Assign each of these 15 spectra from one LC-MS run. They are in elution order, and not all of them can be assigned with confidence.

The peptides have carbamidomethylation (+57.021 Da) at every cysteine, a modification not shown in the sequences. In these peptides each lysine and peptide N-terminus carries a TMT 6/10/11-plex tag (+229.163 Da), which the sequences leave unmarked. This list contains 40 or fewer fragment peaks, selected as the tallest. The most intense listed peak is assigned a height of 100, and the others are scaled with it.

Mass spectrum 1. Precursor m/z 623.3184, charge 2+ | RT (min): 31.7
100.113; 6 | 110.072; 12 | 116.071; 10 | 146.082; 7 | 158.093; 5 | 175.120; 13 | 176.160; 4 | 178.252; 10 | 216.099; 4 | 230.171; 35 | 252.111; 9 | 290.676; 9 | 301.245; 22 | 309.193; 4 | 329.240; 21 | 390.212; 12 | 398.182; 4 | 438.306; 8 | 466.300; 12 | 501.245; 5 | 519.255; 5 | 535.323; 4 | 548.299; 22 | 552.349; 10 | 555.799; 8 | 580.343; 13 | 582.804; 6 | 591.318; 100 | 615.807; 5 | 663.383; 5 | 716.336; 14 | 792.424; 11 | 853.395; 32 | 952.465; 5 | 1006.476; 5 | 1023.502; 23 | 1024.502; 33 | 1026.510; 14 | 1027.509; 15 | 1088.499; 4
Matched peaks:
  591.32 precursor-CH4SO^2+
  230.17 cleaved tag
  853.40 y7-CH4SO
  301.25 a1
  329.24 b1
  716.34 y6-CH4SO
  175.12 y1
  580.34 b3
  390.21 y3
  466.30 b2
  110.07 H immonium
  792.42 b5-CH4SO
  552.35 a3
  438.31 a2
  501.25 y4-H2O
  158.09 y1-NH3
  519.26 y4
  663.38 b4-CH4SO
Interpretation: VHNM[Oxidation]ESQR
Match probability: 99%
Mods: oxidation on M4
Molecular formula: C47[13C]4H85N16[15N]O17S
Calculated mass: 1244.6135 Da
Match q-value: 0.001

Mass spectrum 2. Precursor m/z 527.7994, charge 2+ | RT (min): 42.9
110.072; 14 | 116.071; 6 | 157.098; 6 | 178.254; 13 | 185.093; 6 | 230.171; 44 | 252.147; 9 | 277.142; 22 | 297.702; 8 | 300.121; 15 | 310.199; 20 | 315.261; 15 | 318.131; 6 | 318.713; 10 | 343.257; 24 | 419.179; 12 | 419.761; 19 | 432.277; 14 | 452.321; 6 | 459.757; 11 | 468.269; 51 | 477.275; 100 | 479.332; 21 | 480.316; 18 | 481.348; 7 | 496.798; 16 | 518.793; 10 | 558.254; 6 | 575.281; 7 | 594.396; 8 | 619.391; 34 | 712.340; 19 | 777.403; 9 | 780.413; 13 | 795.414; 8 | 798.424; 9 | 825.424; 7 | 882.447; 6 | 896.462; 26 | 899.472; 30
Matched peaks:
  468.27 b6^2+
  230.17 cleaved tag
  619.39 b3-NH3
  343.26 b1
  712.34 y6
  480.32 b2
  300.12 internal PSD
  315.26 a1
  110.07 H immonium
  419.18 y4
  459.76 b6-NH3^2+
  518.79 precursor-H2O^2+
  575.28 y5
  558.25 y5-NH3
  452.32 a2
Interpretation: IHRPSDT
Match probability: 95%
Mods: only the fixed ones
Molecular formula: C42[13C]4H76N13[15N]O14
Calculated mass: 1053.5770 Da
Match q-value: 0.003

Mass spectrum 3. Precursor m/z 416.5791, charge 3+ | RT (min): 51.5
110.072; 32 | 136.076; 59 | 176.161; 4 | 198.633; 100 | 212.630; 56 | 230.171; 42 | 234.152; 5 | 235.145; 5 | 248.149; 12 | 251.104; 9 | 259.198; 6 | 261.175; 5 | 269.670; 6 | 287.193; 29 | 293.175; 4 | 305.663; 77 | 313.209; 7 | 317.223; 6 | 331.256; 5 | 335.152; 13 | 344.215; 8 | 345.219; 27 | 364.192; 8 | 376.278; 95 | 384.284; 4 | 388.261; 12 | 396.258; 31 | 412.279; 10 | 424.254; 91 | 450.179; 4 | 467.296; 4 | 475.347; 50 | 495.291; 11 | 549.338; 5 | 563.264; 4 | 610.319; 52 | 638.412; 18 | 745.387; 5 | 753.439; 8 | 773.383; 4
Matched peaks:
  376.28 y1
  424.25 b2
  305.66 b4^2+
  136.08 Y immonium
  212.63 b2^2+
  610.32 b4
  475.35 y2
  230.17 cleaved tag
  110.07 H immonium
  396.26 a2
  287.19 b1
  638.41 y3
  248.15 b3^2+
  495.29 b3
  753.44 y4
  259.20 a1
  745.39 a5
  467.30 a3
  773.38 b5
Interpretation: GHADYVK
Match probability: 99%
Mods: only the fixed ones
Molecular formula: C51[13C]8H92N12[15N]2O15
Calculated mass: 1246.7076 Da
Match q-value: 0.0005

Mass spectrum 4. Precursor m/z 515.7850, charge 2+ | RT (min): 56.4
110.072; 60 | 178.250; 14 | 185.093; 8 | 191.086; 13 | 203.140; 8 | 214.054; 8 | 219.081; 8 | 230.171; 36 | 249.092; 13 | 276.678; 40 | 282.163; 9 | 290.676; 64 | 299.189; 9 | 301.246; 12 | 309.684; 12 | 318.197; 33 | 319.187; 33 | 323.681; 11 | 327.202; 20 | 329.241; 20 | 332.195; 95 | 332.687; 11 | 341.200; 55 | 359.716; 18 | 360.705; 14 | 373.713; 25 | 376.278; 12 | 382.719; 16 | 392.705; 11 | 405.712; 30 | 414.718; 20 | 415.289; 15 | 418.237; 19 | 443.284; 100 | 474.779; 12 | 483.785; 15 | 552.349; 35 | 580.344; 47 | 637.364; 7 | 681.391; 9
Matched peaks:
  443.28 b2
  332.20 b4-H2O^2+
  110.07 H immonium
  341.20 b4^2+
  580.34 b3
  230.17 cleaved tag
  552.35 a3
  405.71 b5-H2O^2+
  414.72 b5^2+
  329.24 b1
  415.29 a2
  483.79 precursor-CH4SO^2+
  249.09 internal TM[Oxidation]
  191.09 internal M[Oxidation]A-CO
  301.25 a1
  332.69 b4-NH3^2+
  681.39 b4
  219.08 internal M[Oxidation]A
  203.14 y2
Interpretation: VNHTM[Oxidation]AL
Match probability: 95%
Mods: oxidation on M5
Molecular formula: C41[13C]4H76N11[15N]O13S
Calculated mass: 1029.5480 Da
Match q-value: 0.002

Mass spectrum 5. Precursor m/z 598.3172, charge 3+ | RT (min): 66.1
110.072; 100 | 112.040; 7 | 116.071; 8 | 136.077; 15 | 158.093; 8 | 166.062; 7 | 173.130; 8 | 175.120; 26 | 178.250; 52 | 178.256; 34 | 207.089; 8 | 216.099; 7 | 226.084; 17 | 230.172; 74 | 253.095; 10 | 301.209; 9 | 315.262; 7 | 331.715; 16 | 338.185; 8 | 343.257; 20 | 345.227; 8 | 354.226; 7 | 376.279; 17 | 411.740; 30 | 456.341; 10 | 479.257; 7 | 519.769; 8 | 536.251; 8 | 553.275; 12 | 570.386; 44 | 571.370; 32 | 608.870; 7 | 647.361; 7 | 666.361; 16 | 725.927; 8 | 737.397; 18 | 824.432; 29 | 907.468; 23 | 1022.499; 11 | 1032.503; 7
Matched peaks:
  110.07 H immonium
  230.17 cleaved tag
  570.39 b3
  411.74 b5^2+
  824.43 y7
  175.12 y1
  907.47 y8-CH4SO
  343.26 b1
  737.40 y6
  666.36 y5
  136.08 Y immonium
  553.28 y4
  1022.50 y9-CH4SO
  253.10 internal HN[Deamidated]
  456.34 b2
  158.09 y1-NH3
  536.25 y4-NH3
  338.19 y2
  519.77 b7-H2O^2+
  354.23 b4^2+
  315.26 a1
  216.10 internal NT
Interpretation: IINHN[Deamidated]M[Oxidation]SAINTYR
Match probability: 85%
Alternatives: IIN[Deamidated]HNM[Oxidation]SAINTYR - 5%
Mods: deamidation on N5 and oxidation on M6
Molecular formula: C74[13C]4H126N21[15N]O24S
Calculated mass: 1791.9141 Da

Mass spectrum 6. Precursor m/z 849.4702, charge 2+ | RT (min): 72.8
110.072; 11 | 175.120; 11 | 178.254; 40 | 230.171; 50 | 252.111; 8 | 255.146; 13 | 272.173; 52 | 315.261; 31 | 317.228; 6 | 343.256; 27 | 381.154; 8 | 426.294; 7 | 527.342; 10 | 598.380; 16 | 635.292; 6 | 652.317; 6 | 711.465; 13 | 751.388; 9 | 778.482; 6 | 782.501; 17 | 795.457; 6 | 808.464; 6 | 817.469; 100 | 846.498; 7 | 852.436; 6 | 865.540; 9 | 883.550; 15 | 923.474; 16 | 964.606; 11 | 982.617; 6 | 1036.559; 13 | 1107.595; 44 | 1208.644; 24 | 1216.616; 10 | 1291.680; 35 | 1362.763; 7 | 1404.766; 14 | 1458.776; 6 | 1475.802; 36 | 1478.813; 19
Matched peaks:
  817.47 precursor-CH4SO^2+
  272.17 y2
  230.17 cleaved tag
  1107.60 y10
  1291.68 y12-CH4SO
  315.26 a1
  343.26 b1
  1208.64 y11
  782.50 b6-CH4SO
  923.47 y8
  598.38 b4-CH4SO
  883.55 b7-CH4SO
  255.15 y2-NH3
  711.47 b5-CH4SO
  1036.56 y9
  110.07 H immonium
  175.12 y1
  527.34 b3-CH4SO
  751.39 y6
  381.15 internal HNE
  426.29 b2-CH4SO
  846.50 b6
  1362.76 b11-CH4SO
  982.62 b8-CH4SO
  652.32 y5
  852.44 y7
  635.29 y5-NH3
Interpretation: LM[Oxidation]TALATVHNEPR
Match probability: 99%
Mods: oxidation on M2
Molecular formula: C70[13C]4H125N20[15N]O22S
Calculated mass: 1696.9133 Da
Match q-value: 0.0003

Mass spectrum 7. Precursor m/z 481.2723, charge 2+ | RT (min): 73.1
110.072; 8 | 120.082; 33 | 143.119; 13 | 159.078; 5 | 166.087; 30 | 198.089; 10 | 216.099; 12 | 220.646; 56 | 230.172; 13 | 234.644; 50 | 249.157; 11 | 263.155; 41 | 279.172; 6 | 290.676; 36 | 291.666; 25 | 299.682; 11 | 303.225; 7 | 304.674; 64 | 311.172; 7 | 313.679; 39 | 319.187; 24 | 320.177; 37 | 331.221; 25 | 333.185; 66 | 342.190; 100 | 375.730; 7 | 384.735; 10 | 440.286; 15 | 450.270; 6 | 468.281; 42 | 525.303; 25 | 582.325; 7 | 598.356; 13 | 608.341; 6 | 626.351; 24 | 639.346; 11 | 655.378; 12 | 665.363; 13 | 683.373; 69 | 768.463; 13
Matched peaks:
  342.19 b5^2+
  683.37 b5
  333.19 b5-H2O^2+
  304.67 b4-H2O^2+
  468.28 b2
  313.68 b4^2+
  120.08 F immonium
  166.09 y1
  331.22 b1
  525.30 b3
  626.35 b4
  440.29 a2
  665.36 b5-H2O
  598.36 a4
  230.17 cleaved tag
  216.10 internal GTG
  655.38 a5
  198.09 internal GTG-H2O
  110.07 H immonium
  303.23 a1
  450.27 b2-H2O
  279.17 y2
  608.34 b4-H2O
  159.08 internal GT
Interpretation: THGTGLF
Match probability: 99%
Mods: only the fixed ones
Molecular formula: C41[13C]4H69N10[15N]O12
Calculated mass: 960.5232 Da
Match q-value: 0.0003

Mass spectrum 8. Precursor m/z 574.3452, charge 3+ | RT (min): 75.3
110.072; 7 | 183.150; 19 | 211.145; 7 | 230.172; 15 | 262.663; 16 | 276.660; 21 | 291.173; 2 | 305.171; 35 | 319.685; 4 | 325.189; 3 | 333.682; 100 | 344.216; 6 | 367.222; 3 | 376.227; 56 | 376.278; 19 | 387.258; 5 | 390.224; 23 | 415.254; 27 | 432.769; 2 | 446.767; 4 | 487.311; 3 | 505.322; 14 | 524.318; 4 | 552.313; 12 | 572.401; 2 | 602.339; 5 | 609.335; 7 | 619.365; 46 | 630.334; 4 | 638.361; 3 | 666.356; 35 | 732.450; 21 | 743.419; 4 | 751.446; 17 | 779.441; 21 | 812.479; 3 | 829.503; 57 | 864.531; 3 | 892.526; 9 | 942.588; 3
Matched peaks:
  333.68 b5^2+
  829.50 y5
  619.37 y3
  305.17 b4^2+
  666.36 b5
  415.25 b2
  390.22 b6^2+
  276.66 b3^2+
  732.45 y4
  779.44 b6
  376.28 y1
  183.15 internal LP-CO
  751.45 a6
  230.17 cleaved tag
  505.32 y2
  552.31 b3
  892.53 b7
  110.07 H immonium
  211.15 internal LP
  609.34 b4
  344.22 b1
  387.26 a2
  602.34 y3-NH3
  524.32 a3
  446.77 b7^2+
  812.48 y5-NH3
  487.31 y2-H2O
  864.53 a7
  325.19 internal PLN
  942.59 y6
  638.36 a5
Interpretation: NAHGGILPLNEK
Match probability: 99%
Mods: only the fixed ones
Molecular formula: C71[13C]8H131N19[15N]2O21
Calculated mass: 1720.0037 Da
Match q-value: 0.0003

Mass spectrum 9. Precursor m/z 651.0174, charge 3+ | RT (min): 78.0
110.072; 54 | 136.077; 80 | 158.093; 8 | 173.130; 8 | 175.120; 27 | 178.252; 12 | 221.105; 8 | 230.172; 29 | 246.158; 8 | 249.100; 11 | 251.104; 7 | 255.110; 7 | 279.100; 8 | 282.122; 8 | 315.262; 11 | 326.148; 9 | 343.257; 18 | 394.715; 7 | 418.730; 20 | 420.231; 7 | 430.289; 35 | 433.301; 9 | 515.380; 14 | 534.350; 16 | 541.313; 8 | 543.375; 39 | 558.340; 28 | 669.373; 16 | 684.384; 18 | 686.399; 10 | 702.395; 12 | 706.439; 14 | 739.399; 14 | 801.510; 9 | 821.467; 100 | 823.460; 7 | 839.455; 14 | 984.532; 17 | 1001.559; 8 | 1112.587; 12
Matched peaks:
  821.47 b5
  136.08 Y immonium
  110.07 H immonium
  543.38 b3
  430.29 b2
  230.17 cleaved tag
  558.34 y5
  175.12 y1
  343.26 b1
  984.53 b6
  669.37 y6-NH3
  515.38 a3
  839.46 y7
  706.44 b4
  1112.59 b7
  315.26 a1
  686.40 y6
  541.31 y5-NH3
  246.16 y2
  279.10 internal YD
  158.09 y1-NH3
  282.12 internal QH[Oxidation]
  420.23 y7^2+
  251.10 internal YD-CO
Interpretation: ISIYDYQH[Oxidation]QQALAR
Match probability: 75%

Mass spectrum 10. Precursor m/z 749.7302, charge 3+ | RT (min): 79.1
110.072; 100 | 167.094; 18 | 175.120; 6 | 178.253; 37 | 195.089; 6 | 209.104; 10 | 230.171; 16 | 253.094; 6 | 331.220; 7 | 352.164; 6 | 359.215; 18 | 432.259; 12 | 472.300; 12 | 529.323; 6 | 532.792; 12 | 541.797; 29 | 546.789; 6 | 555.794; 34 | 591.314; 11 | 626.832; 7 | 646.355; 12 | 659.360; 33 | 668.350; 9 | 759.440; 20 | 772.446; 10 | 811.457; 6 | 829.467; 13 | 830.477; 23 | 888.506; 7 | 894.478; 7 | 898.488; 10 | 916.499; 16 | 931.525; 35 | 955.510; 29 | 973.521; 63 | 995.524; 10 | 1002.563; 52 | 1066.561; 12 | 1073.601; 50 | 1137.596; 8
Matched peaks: no assignments
Interpretation: no reliable match

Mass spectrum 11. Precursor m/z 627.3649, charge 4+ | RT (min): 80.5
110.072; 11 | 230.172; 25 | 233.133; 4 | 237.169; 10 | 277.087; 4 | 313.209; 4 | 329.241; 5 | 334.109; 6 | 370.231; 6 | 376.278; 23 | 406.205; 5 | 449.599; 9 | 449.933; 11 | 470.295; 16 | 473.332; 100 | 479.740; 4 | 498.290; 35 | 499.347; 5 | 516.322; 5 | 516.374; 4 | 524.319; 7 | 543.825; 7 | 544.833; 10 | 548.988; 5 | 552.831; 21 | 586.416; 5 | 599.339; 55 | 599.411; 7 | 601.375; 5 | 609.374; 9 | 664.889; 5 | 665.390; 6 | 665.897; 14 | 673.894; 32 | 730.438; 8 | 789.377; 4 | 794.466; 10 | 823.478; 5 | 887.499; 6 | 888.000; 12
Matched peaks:
  473.33 y2
  673.89 b10^2+
  230.17 cleaved tag
  376.28 y1
  552.83 b8^2+
  888.00 b14^2+ 13C
  449.93 b10^3+ 13C
  110.07 H immonium
  237.17 y2^2+
  794.47 b12^2+
  609.37 b9^2+
  449.60 b10^3+
  730.44 b11^2+
  524.32 b7^2+
  543.83 b8-H2O^2+
  665.39 b10-H2O^2+ 13C
  334.11 internal GEM[Oxidation]
  887.50 b14^2+
  586.42 y3
  548.99 b13^3+
  664.89 b10-H2O^2+
  329.24 b1
  277.09 internal EM[Oxidation]
Interpretation: VRP[Oxidation]AQLHGIEIQGEM[Oxidation]IPK
Match probability: 35%
Alternatives: VRPAQLH[Oxidation]GIEIQGEM[Oxidation]IPK - 35%
Localization is not certain.

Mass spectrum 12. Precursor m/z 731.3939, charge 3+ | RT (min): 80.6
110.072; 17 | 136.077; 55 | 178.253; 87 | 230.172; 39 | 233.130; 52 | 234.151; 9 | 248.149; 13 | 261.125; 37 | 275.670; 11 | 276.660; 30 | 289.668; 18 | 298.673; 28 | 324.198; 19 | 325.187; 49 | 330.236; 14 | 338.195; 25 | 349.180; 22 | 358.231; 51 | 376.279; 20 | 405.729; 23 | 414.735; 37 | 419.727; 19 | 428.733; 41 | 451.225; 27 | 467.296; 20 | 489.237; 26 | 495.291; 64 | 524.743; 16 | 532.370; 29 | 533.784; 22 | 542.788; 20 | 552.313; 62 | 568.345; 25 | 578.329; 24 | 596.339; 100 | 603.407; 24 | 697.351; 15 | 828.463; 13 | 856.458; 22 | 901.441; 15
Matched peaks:
  230.17 cleaved tag
  532.37 y3
  451.23 b6^2+
  603.41 y4
  349.18 b4^2+
  376.28 y1
  110.07 H immonium
  524.74 b7^2+
  901.44 b6
  697.35 b4
Interpretation: THNDFGM[Oxidation]ATANALAGVK
Match probability: 75%

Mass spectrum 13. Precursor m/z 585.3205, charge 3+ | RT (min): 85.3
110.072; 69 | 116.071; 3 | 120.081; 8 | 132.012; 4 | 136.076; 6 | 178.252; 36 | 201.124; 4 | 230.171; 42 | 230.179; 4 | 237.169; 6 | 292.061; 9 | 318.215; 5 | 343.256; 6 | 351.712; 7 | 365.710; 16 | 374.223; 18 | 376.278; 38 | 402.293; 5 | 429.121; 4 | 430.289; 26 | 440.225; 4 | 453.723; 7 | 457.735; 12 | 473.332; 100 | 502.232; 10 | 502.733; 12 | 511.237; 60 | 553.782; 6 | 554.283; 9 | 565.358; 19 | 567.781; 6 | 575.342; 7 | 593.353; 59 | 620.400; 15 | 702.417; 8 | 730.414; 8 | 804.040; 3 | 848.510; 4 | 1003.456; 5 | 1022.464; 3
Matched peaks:
  473.33 y2
  110.07 H immonium
  511.24 b6^2+
  593.35 b3
  230.17 cleaved tag
  376.28 y1
  430.29 b2
  565.36 a3
  620.40 y3
  502.73 b6-H2O^2+ 13C
  502.23 b6-H2O^2+
  120.08 F immonium
  453.72 b5^2+
  575.34 b3-H2O
  237.17 y2^2+
  343.26 b1
  567.78 b7^2+
  136.08 Y immonium
  402.29 a2
  1003.46 b6-H2O
  429.12 internal H[Oxidation]CD
  848.51 y5
Interpretation: ISYH[Oxidation]CDLFPK
Match probability: 65%

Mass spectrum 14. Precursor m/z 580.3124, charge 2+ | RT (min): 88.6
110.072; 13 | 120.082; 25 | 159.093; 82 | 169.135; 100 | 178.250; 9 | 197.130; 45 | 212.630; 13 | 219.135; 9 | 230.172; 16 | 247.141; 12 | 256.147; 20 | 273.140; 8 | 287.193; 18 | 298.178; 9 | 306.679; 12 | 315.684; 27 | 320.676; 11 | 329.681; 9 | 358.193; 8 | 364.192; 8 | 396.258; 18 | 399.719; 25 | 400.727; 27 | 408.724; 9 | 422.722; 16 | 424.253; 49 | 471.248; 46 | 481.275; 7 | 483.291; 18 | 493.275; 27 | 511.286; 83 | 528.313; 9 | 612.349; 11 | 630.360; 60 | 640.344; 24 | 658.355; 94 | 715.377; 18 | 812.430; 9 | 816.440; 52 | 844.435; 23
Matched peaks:
  169.14 internal PV-CO
  658.36 b4
  511.29 b3
  159.09 W immonium
  630.36 a4
  816.44 a5
  424.25 b2
  471.25 b6^2+
  197.13 internal PV
  493.28 b3-H2O
  120.08 F immonium
  640.34 b4-H2O
  844.44 b5
  483.29 a3
  396.26 a2
  287.19 b1
  230.17 cleaved tag
  422.72 b5^2+
  110.07 H immonium
  320.68 b4-H2O^2+
  329.68 b4^2+
  219.14 y2
  298.18 y3-H2O
Interpretation: GHSFWPVT
Match probability: 98%
Mods: only the fixed ones
Molecular formula: C53[13C]4H79N12[15N]O13
Calculated mass: 1158.6025 Da
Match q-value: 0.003

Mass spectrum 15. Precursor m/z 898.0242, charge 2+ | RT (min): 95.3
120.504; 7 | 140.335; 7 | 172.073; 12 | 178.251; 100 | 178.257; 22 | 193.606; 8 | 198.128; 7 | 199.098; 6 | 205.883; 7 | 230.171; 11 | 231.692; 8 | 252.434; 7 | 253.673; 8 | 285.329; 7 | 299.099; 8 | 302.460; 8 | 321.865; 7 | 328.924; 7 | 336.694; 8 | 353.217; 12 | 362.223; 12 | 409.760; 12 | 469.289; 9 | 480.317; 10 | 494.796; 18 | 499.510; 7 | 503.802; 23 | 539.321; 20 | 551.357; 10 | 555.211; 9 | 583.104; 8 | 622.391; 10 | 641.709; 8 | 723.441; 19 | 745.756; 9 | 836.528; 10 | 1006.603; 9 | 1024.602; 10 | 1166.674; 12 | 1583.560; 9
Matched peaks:
  503.80 b8-H2O^2+
  539.32 b9-H2O^2+
  723.44 b5
  1166.67 b10
  230.17 cleaved tag
  836.53 b6
  1024.60 b8
  622.39 b4
  551.36 b3
  480.32 b2
  1006.60 b8-H2O
Interpretation: HLAATITSAAIIGNVN
Match probability: 90%
Mods: only the fixed ones
Molecular formula: C76[13C]4H136N21[15N]O24
Calculated mass: 1794.0202 Da
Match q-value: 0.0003

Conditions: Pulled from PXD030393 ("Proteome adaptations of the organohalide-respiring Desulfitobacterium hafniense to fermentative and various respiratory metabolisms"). This sample is of Desulfitobacterium hafniense DCB-2 origin. Conditions of this sample: strain: DCB-2; material: cells; extract: OFF-Gel peptide fraction; fraction: 09. Digestion enzyme: trypsin. MS2 spectra: HCD, acquired on Orbitrap Fusion Lumos.